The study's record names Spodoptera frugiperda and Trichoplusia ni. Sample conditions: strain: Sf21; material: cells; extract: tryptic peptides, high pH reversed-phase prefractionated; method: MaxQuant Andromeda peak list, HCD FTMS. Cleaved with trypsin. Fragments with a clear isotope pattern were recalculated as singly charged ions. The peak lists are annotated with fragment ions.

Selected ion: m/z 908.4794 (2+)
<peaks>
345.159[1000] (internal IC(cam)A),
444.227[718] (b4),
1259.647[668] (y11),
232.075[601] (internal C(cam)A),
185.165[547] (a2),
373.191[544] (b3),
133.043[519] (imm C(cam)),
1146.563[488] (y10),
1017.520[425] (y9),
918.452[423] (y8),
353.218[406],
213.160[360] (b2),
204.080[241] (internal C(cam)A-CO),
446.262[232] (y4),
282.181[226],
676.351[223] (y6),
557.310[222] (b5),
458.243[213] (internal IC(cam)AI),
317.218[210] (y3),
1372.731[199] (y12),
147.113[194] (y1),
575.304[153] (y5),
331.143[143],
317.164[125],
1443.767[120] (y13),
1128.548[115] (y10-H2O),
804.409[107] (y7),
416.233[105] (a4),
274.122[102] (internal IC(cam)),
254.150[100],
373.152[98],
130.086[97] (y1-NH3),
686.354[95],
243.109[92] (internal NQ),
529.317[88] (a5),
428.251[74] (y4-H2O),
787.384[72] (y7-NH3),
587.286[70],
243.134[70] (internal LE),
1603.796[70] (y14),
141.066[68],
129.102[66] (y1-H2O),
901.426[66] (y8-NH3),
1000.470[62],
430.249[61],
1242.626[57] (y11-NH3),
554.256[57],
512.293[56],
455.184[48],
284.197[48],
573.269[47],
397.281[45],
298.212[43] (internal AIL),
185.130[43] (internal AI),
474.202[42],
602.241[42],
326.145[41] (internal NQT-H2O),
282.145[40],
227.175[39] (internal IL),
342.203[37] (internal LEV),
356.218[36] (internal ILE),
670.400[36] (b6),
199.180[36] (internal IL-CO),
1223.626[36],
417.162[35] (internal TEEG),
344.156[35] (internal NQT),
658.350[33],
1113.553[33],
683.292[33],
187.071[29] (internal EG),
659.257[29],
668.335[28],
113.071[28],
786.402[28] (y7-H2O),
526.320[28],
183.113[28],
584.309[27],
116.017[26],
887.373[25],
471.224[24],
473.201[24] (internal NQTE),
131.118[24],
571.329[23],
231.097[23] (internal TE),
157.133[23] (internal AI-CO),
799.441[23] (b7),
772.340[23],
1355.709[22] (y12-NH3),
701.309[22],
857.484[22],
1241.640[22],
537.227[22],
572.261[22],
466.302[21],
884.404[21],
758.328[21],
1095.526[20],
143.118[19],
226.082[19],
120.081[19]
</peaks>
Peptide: VIC(cam)AILEVNQTEEGIK (secure)
Mods: carbamidomethylation on C3
Elemental formula: C78H134N20O27S
Monoisotopic mass: 1814.9448 Da
Precursor mass error: -0.3 ppm
Bond coverage: 13 of 15
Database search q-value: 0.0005